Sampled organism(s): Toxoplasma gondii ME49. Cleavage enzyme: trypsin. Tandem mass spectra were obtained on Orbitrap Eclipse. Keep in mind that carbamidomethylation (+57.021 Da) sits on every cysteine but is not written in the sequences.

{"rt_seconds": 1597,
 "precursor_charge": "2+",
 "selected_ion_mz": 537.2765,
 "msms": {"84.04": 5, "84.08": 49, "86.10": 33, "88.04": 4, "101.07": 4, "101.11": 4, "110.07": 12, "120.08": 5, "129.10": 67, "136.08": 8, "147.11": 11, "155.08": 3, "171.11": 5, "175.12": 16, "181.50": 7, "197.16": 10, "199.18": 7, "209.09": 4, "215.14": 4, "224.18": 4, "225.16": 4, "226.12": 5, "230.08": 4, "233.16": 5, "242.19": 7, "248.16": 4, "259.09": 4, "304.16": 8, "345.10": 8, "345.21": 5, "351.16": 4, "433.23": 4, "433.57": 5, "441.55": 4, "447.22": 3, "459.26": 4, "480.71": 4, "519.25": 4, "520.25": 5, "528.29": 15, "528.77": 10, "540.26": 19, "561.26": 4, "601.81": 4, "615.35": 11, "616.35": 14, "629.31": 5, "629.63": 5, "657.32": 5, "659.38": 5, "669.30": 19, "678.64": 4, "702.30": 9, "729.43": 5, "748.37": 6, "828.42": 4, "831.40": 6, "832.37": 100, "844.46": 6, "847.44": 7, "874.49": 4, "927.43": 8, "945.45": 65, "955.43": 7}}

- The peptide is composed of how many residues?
  8 residues long.

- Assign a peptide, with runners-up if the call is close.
  - KLYEAYMR	very strong, 99%

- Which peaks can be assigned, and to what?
  y6 at 832.37, y7 at 945.45, immonium K-NH3 at 84.08, immonium L/I at 86.10, y5 at 669.30, y4 at 540.26, y1 at 175.12, p-NH3++ at 528.77, immonium Y at 136.08, b2 at 242.19, immonium E-H2O at 84.04, b2-H2O at 224.18, b2-NH3 at 225.16, a1 at 101.11